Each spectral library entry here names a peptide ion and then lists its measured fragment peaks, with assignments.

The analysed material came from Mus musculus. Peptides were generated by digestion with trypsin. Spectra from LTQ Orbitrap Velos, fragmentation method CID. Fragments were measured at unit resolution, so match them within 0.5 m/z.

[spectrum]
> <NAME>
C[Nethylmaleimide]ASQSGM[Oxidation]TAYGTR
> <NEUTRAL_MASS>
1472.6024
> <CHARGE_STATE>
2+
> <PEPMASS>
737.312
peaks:
272.12: I = 4 a2
300.05: I = 10 b2
315.17: I = 2 y3-H2O
333.18: I = 22 y3
342.06: I = 2
376.32: I = 3
386.18: I = 3
387.21: I = 4 b3
478.21: I = 3 y4-H2O
496.28: I = 49 y4
497.26: I = 7
515.19: I = 7 b4
535.27: I = 5
544.31: I = 4
556.28: I = 2
561.49: I = 2
567.36: I = 15 y5
587.82: I = 5
602.22: I = 12 b5
640.20: I = 3
641.35: I = 6
643.35: I = 4
649.57: I = 4
657.25: I = 6
659.20: I = 5 b6
662.13: I = 4
666.41: I = 2
668.28: I = 14 y6
672.68: I = 3
673.42: I = 18
674.42: I = 4
675.21: I = 2
676.52: I = 2
677.24: I = 3
679.34: I = 2
683.01: I = 6
686.59: I = 4
687.99: I = 2
689.02: I = 4
690.22: I = 3
691.65: I = 4
692.44: I = 3
693.25: I = 4
694.37: I = 17
695.39: I = 3
696.27: I = 6
697.21: I = 3
698.28: I = 4
699.27: I = 3
700.49: I = 4
701.37: I = 6
704.76: I = 3
705.72: I = 15
706.68: I = 8
707.37: I = 8
708.28: I = 5
710.33: I = 7
711.13: I = 4
712.17: I = 3
713.22: I = 4
714.54: I = 10
715.50: I = 8
718.23: I = 6
719.40: I = 61
720.27: I = 27
721.32: I = 7
722.47: I = 4
723.11: I = 3
724.57: I = 4
725.49: I = 5
728.38: I = 100 prec-H2O²⁺
788.36: I = 4 b7-H2O
797.55: I = 6
806.27: I = 10 b7
815.36: I = 5 y7
827.62: I = 2
854.31: I = 3
861.04: I = 4
872.48: I = 17 y8
883.25: I = 3
889.40: I = 4 b8-H2O
907.34: I = 12 b8
915.25: I = 2
941.43: I = 5 y9-H2O
959.37: I = 34 y9
960.33: I = 31
962.24: I = 2
978.36: I = 19 b9
979.36: I = 3 b9 M+1
1026.84: I = 4
1087.42: I = 11 y10
1096.32: I = 2
1123.23: I = 6
1141.36: I = 37 b10
1142.64: I = 2
1156.56: I = 4 y11-H2O
1174.47: I = 15 y11
1175.42: I = 2 y11 M+1
1281.49: I = 2 b12-H2O
1299.38: I = 9 b12
Conf.: 99%

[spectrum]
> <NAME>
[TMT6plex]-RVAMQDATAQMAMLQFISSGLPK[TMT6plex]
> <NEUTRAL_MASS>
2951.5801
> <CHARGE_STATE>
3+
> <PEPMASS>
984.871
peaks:
376.38: I = 3
466.09: I = 2
473.28: I = 31 y2
474.26: I = 8 y2 M+1
586.37: I = 3 y3
587.39: I = 2
643.40: I = 13 y4
644.31: I = 3 y4 M+1
651.50: I = 4
717.13: I = 2
730.48: I = 5 y5
731.56: I = 2 y5 M+1
752.63: I = 6
753.55: I = 2
770.68: I = 2
799.33: I = 1
801.29: I = 1
817.52: I = 22 y6
818.44: I = 19
819.37: I = 1
823.42: I = 6
824.47: I = 2
827.28: I = 3
828.13: I = 3
874.64: I = 15 b14²⁺
875.56: I = 3
883.34: I = 2
886.24: I = 1
918.65: I = 7
930.45: I = 17 b6 or y7
931.49: I = 7
932.43: I = 2
938.61: I = 20 b15²⁺
939.51: I = 12
941.05: I = 4
949.99: I = 2
962.24: I = 1
963.62: I = 5
967.39: I = 3
971.08: I = 2
973.21: I = 2
998.25: I = 2
1012.24: I = 25 y17²⁺ or b16²⁺
1013.10: I = 8
1030.39: I = 2
1039.02: I = 2
1041.44: I = 2
1054.62: I = 3
1059.47: I = 2
1060.41: I = 2
1062.59: I = 2
1068.75: I = 35 b17²⁺
1069.55: I = 14
1070.52: I = 2
1075.76: I = 1
1077.46: I = 8 y8
1078.54: I = 4 y8 M+1
1088.87: I = 1
1094.77: I = 2
1097.66: I = 2
1103.54: I = 3
1112.33: I = 21 b18²⁺
1113.12: I = 4
1114.22: I = 2
1116.68: I = 2
1118.58: I = 2
1125.17: I = 2
1134.46: I = 1
1138.34: I = 2
1146.72: I = 17 b19-H2O²⁺
1147.60: I = 8
1148.55: I = 1
1150.34: I = 1
1155.80: I = 14 b19²⁺
1156.45: I = 5
1157.17: I = 2
1163.56: I = 1
1173.64: I = 2
1174.77: I = 2
1175.62: I = 9
1176.58: I = 1
1184.36: I = 19 b20²⁺
1185.10: I = 7
1188.94: I = 2
1190.11: I = 2
1205.56: I = 5 y9
1206.62: I = 3 y9 M+1
1214.37: I = 1
1226.90: I = 11
1227.87: I = 3
1232.56: I = 2
1240.91: I = 100 b21²⁺
1241.70: I = 34
1242.53: I = 8
1318.71: I = 1
1319.77: I = 2
1326.68: I = 1
1400.55: I = 1
1450.65: I = 2
1540.60: I = 1
Conf.: 99%